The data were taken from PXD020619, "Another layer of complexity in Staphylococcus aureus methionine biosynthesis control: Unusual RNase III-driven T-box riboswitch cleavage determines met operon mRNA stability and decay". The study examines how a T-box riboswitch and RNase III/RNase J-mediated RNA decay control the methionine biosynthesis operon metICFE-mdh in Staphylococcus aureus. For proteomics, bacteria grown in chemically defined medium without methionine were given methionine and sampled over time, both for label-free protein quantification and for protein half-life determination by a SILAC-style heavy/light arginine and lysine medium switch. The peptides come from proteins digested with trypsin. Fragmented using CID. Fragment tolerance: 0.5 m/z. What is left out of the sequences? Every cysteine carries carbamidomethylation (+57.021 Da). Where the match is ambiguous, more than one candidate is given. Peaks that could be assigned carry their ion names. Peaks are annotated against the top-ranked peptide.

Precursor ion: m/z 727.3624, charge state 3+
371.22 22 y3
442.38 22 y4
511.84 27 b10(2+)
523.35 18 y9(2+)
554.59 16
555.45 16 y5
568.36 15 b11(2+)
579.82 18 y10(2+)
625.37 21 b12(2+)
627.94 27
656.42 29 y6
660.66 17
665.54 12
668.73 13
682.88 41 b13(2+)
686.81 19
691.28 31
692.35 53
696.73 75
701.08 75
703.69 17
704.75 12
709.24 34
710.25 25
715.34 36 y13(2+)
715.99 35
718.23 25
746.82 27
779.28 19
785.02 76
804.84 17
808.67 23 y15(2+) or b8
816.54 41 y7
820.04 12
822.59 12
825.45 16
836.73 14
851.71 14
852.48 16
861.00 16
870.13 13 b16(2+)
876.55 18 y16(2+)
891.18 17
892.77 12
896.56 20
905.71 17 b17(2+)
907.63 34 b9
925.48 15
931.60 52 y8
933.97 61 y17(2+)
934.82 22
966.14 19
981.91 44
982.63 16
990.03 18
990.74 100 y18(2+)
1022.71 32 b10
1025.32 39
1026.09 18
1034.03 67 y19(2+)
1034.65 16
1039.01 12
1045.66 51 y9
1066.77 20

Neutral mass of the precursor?
2179.065 Da, the result of (m/z minus 1.00728) times 3.

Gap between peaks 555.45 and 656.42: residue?
With a residue mass of 101.05, threonine (T) matches the gap of 100.97.

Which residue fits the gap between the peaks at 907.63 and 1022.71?
The spacing comes out at 115.08. That corresponds to aspartate (D), residue mass 115.03.

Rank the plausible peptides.
ISIDK(+8.01)EGGVDLNDCTLASEK(+8.01) (confidence 0.99)

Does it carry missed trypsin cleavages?
There are none.